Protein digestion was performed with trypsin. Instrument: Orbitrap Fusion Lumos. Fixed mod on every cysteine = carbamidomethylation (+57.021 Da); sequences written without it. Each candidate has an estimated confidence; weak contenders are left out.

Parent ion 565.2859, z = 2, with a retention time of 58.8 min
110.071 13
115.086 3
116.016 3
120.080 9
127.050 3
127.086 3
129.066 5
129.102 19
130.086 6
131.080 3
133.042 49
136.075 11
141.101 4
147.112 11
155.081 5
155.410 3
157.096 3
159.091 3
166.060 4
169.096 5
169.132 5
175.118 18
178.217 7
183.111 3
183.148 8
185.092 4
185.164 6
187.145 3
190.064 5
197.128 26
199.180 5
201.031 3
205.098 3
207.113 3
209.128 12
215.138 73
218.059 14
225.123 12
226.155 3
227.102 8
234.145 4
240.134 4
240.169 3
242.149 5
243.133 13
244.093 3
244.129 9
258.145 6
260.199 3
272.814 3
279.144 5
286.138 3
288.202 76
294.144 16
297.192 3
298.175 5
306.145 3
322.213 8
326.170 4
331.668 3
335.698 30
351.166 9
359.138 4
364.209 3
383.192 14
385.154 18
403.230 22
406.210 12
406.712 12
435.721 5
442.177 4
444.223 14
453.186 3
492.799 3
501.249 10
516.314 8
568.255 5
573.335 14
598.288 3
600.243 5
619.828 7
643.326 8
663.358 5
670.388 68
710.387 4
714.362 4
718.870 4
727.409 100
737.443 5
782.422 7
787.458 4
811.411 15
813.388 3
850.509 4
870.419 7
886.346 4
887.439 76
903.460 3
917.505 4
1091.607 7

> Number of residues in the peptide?
Residues: 10.

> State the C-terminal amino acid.
Arginine [R].

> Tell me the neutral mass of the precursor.
1128.557 Da, from (m/z − 1.00728) × 2.

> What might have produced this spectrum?
EICGPGIDIR 99%

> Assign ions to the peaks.
m/z 175.118: y1+
m/z 288.202: y2+
m/z 403.230: y3+
m/z 516.314: y4+
m/z 573.335: y5+
m/z 670.388: y6+
m/z 335.698: y6++
m/z 727.409: y7+
m/z 364.209: y7++
m/z 887.439: y8+
m/z 444.223: y8++
m/z 243.133: b2+
m/z 710.387: y7-NH3+
m/z 870.419: y8-NH3+
m/z 225.123: b2-H2O+
m/z 385.154: b3-H2O+
m/z 442.177: b4-H2O+
m/z 215.138: a2+
m/z 127.086: internal GP-CO
m/z 155.081: internal GP
m/z 190.064: internal CG-CO
m/z 218.059: internal CG
m/z 286.138: internal GID
m/z 383.192: internal PGID
m/z 133.042: Imm-C(cam)

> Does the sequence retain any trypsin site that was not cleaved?
The peptide contains none.

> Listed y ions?
y1, y2, y3, y4, y5, y6, y7 and y8.

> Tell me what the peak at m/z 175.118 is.
mz=175.118; ion=y1+; description=the last residue (R), charge 1+